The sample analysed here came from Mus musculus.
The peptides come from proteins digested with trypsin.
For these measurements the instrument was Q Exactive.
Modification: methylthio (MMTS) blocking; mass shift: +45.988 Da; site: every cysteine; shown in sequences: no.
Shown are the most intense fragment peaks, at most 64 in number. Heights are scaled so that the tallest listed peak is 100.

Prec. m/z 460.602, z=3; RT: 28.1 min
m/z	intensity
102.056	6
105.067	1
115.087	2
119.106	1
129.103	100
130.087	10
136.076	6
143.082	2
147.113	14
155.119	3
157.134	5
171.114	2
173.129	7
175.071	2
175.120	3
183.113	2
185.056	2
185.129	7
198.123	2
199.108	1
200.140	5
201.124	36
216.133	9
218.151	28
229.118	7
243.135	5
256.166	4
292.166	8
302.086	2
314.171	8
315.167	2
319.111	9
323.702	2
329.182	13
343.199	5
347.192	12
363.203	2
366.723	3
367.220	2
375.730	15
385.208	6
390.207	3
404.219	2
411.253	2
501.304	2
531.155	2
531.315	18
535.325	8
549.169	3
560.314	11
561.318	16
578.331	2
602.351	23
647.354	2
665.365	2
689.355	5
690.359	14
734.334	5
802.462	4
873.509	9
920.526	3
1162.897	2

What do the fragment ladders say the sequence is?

The 3+ precursor at m/z 460.602 corresponds to a neutral mass of 1378.784 Da.

y series, C-terminal end first, starting from the mass of water plus a proton (19.018):
y1 147.113: +128.095 = K
y2 218.151: +71.038 = A
y3 347.192: +129.041 = E
y5 531.315: +184.123 = possibly A + L/I (order not shown)
y6 602.351: +71.036 = A
y8 802.462: +200.111 = possibly L/I + S, or T + V (order not shown)
y9 873.509: +71.047 = A
Taking the last y ion from MH+ leaves 506.28 = unidentified residues

With a proton (1.007) as the starting point, the b ladder from the N-terminus reads:
b2 216.133: +215.126 = possibly K + S (order not shown)
b 578.331: +362.198 = unidentified residues
b 665.365: +87.034 = S
b 920.526: +255.161 = possibly R + V (order not shown)

Joining the ladders at b 216.133 and y 873.509: 291.16 = possibly K + Y (order not shown)
Joining the ladders at b 665.365 and y 602.351: 113.08 = L/I
Joining the ladders at b 920.526 and y 531.315: 71.04 = A
Joining the ladders at b 920.526 and y 347.192: 113.08 = L/I

Putting the steps together: [215.126][291.16]ASLAALEAK. This is not a full sequence. Mass does not tell L from I, so L stands for either.

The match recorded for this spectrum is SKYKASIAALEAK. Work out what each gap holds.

SK weighs 215.127, for the gap of 215.126.
YK weighs 291.158, for the gap of 291.16.
The peptide's calculated mass is 1378.782 Da.

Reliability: 0.99
What each peak is:
y1-H2O	129.103
y2-NH3	201.124
y2	218.151
y6	602.351
y5	531.315
y1	147.113
y3-H2O	329.182
y3	347.192
b5-H2O	560.314
y1-NH3	130.087
y9	873.509
b2	216.133
int(KY)	292.166
int(ALE)	314.171
int(IA)	185.129
Imm-E	102.056
Imm-Y	136.076
int(AALE)	385.208
y2-H2O	200.140
int(LE)	243.135
int(IA-CO)	157.134
int(ASIA)	343.199
int(IAA)	256.166
y8	802.462
b9	920.526
b6	665.365
y10++	501.304
int(AA-CO)	115.087
b5	578.331
b6-H2O	647.354
int(AA)	143.082
int(YKA)	363.203
b2-H2O	198.123
b2-NH3	199.108